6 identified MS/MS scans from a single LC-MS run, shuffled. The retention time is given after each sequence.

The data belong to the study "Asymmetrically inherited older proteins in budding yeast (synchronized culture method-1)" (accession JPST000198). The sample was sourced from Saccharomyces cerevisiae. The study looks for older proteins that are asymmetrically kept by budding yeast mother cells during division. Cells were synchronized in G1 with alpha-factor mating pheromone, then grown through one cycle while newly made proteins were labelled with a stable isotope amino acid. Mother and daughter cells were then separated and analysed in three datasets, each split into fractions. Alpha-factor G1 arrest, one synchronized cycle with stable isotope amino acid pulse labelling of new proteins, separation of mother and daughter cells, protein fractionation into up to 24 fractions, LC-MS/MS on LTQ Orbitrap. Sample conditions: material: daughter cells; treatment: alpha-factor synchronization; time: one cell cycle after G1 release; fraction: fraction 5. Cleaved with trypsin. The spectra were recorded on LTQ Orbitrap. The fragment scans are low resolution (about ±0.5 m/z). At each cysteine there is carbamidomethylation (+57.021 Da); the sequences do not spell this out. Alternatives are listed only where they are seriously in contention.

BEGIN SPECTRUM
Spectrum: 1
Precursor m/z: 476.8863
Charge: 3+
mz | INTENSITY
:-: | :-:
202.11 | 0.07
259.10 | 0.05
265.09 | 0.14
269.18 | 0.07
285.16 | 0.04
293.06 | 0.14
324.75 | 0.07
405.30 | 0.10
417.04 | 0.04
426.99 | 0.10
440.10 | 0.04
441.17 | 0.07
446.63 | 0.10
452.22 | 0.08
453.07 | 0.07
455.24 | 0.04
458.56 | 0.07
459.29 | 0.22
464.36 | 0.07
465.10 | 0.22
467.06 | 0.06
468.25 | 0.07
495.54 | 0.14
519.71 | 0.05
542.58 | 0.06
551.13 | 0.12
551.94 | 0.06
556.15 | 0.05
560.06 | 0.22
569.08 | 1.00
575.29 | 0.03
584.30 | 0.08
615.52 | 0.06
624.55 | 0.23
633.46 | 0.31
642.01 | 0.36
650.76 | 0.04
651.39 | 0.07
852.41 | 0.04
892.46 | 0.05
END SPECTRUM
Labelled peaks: y4^2 = 269.18, y7 = 852.41, y7^2 = 426.99, y8^2 = 495.54, y9^2 = 569.08, y10^2 = 633.46, b2 = 293.06, b3 = 440.10, b7 = 892.46, b7^2 = 446.63, b9^2 = 584.30, b10^2 = 642.01, y10-18^2 = 624.55, a2 = 265.09
Possible peptides:
  YEFHGEEFKDK: 0.99
Eluted at 47.2 min

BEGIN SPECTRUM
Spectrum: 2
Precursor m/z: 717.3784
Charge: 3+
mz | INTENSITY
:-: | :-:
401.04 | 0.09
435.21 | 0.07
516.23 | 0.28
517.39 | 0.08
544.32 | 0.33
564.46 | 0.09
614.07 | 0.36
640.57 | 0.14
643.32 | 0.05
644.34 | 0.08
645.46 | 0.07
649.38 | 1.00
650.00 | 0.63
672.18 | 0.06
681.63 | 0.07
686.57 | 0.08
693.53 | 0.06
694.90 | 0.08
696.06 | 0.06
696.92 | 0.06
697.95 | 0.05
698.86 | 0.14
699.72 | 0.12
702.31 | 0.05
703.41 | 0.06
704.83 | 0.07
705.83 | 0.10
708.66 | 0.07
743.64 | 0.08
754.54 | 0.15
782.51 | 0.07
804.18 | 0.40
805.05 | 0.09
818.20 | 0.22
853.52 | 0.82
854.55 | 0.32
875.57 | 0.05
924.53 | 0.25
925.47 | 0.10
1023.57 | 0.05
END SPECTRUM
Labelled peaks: y5 = 544.32, y6 = 643.32, y8 = 853.52, y9 = 924.53, y10 = 1023.57, y13^2 = 705.83, y15^2 = 818.20, y16^2 = 875.57, b4 = 516.23, b5 = 644.34, b7^2 = 435.21, b9^2 = 564.46, b10^2 = 614.07, b11^2 = 649.38, b14^2 = 804.18, b11-18^2 = 640.57, b4 iso1 = 517.39, y8 iso1 = 854.55, y9 iso1 = 925.47
Possible peptides:
  REDDKPKEEVAPLVPSANR: 0.99
Eluted at 46.8 min

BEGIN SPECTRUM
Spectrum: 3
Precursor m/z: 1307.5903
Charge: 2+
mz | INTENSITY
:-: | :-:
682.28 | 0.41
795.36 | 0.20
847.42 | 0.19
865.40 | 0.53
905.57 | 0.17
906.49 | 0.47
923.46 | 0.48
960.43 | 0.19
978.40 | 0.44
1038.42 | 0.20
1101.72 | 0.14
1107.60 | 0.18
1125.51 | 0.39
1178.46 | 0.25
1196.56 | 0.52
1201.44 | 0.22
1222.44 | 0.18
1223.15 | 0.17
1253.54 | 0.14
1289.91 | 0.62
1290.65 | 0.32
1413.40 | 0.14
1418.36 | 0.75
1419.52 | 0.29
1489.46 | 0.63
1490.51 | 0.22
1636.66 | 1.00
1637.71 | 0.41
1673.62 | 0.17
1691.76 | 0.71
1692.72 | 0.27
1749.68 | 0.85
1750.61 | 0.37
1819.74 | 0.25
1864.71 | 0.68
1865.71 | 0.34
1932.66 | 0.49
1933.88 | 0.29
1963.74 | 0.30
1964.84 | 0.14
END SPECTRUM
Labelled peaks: y6 = 682.28, y7 = 795.36, y8 = 923.46, y9 = 1038.42, y10 = 1201.44, y12 = 1418.36, y13 = 1489.46, y14 = 1636.66, y15 = 1749.68, y16 = 1864.71, y17 = 1963.74, y19^2 = 1101.72, y22^2 = 1222.44, b9 = 865.40, b10 = 978.40, b11 = 1125.51, b12 = 1196.56, b13 = 1253.54, b16 = 1691.76, b17 = 1819.74, b9-18 = 847.42, b10-18 = 960.43, b11-18 = 1107.60, b16-18 = 1673.62, y12 iso1 = 1419.52, y13 iso1 = 1490.51, y14 iso1 = 1637.71, b16 iso1 = 1692.72, y15 iso1 = 1750.61, y16 iso1 = 1865.71, y17 iso1 = 1964.84
Possible peptides:
  VAANGHTVDIFAGCYDQIGMSEMK: 0.99
Eluted at 86.2 min

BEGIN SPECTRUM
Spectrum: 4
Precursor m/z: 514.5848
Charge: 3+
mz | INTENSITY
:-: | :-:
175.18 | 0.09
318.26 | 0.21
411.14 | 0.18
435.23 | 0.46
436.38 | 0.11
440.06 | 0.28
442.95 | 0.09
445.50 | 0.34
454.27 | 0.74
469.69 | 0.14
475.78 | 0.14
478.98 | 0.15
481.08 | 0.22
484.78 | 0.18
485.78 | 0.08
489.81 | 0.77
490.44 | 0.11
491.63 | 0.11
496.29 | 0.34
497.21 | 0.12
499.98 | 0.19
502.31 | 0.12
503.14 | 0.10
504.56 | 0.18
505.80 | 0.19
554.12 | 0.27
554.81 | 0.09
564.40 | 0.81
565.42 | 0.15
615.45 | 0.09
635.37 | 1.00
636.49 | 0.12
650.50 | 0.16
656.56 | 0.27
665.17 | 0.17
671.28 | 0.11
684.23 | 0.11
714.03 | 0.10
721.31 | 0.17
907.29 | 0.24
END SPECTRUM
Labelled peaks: y1 = 175.18, y3 = 435.23, y4 = 564.40, y5 = 635.37, y5^2 = 318.26, y6^2 = 411.14, y7^2 = 440.06, y8^2 = 504.56, y10^2 = 650.50, b6 = 721.31, b7 = 907.29, b7^2 = 454.27, b8^2 = 489.81, b9^2 = 554.12, b11^2 = 684.23, y3 iso1 = 436.38, y4 iso1 = 565.42, y5 iso1 = 636.49
Possible peptides:
  NKYEEGWAEFIR: 0.99
Eluted at 79.0 min

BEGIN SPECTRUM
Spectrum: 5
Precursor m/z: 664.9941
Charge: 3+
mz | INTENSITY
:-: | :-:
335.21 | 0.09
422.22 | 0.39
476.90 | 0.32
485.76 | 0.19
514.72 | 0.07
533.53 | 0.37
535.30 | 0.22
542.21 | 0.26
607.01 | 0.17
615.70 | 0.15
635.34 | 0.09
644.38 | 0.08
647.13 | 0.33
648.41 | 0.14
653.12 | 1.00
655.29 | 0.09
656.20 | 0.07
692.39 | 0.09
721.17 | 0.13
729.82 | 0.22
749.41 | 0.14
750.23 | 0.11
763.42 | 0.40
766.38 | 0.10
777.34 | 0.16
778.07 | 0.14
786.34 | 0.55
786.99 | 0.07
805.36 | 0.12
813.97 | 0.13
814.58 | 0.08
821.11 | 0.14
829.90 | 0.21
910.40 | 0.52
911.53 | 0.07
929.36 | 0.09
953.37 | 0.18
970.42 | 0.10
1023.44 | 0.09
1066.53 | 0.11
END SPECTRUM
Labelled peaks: y3 = 335.21, y4 = 422.22, y5 = 535.30, y6 = 648.41, y7 = 763.42, y8 = 910.40, y9 = 1023.44, b5 = 655.29, b8 = 970.42, b8^2 = 485.76, b9^2 = 542.21, b10^2 = 615.70, b12^2 = 729.82, b13^2 = 786.34, b14^2 = 829.90, b6-18 = 766.38, b8-17 = 953.37, b8-18^2 = 476.90, b10-18^2 = 607.01, b13-18^2 = 777.34, b14-18^2 = 821.11, y8 iso1 = 911.53
Possible peptides:
  QQFHNEGEIFDILSTSK: 0.99
Eluted at 87.0 min

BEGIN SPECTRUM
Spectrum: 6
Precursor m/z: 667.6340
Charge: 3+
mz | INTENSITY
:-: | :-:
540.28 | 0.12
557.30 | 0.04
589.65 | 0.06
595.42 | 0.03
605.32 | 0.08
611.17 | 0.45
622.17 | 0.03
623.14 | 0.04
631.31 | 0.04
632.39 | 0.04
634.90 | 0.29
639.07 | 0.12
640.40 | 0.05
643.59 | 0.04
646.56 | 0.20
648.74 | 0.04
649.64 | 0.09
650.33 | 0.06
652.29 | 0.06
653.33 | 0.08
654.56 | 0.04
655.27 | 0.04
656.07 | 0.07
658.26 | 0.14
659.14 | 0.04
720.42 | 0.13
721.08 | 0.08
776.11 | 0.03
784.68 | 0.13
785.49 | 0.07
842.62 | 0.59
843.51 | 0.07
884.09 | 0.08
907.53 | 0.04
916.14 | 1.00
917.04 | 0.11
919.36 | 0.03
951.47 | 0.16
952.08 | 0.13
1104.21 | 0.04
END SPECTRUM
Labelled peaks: y5 = 540.28, y6 = 653.33, y10^2 = 557.30, y11^2 = 639.07, y12^2 = 720.42, y14^2 = 842.62, y15^2 = 916.14, y15^3 = 611.17, y16^2 = 951.47, y16^3 = 634.90, y13^2 or y7 = 784.68
Possible peptides:
  VAM[Oxidation]DEYYSELMLGGHNR: 0.99
Eluted at 75.0 min